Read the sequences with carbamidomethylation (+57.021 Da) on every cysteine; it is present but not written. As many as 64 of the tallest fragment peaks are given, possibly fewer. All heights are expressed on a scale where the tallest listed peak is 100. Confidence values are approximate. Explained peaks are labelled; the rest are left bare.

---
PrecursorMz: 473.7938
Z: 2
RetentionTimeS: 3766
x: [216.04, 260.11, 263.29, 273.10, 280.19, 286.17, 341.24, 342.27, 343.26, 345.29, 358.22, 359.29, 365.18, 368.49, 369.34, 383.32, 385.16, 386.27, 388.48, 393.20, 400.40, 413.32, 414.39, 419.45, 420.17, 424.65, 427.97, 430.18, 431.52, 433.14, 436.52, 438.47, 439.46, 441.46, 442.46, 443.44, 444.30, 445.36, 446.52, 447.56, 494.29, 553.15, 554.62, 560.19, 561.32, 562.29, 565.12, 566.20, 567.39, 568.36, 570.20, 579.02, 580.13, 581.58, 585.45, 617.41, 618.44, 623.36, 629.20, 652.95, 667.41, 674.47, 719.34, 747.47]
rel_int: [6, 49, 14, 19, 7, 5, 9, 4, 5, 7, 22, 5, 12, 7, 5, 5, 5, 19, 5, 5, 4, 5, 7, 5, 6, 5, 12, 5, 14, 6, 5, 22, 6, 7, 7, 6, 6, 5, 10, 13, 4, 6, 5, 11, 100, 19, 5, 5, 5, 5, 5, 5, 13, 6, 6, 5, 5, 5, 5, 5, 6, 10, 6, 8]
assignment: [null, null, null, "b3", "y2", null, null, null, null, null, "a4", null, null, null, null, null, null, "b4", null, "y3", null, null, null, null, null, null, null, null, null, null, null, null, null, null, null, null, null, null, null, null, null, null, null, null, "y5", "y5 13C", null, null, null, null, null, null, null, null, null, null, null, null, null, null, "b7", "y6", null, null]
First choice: TGNIPALVR(+6)
Confidence: good
Mods: a heavy SILAC label on R9 | Molecular formula: C35[13C]6H73N13O12 | Bond coverage: 4 of 8 | Precursor neutral mass: 945.573 Da

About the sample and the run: Sample from Homo sapiens. Experimental condition: strain: RPE-1; material: cell lysate; extract: GFP nanotrap immunoprecipitation; silac channels: GFP (light), GFP-SNX3 (medium), GFP-SNX12 (heavy). Protein digestion was performed with trypsin. Instrument: LTQ Orbitrap Velos; fragmentation: CID. Fragment masses are of low resolution, good to about 0.5 m/z.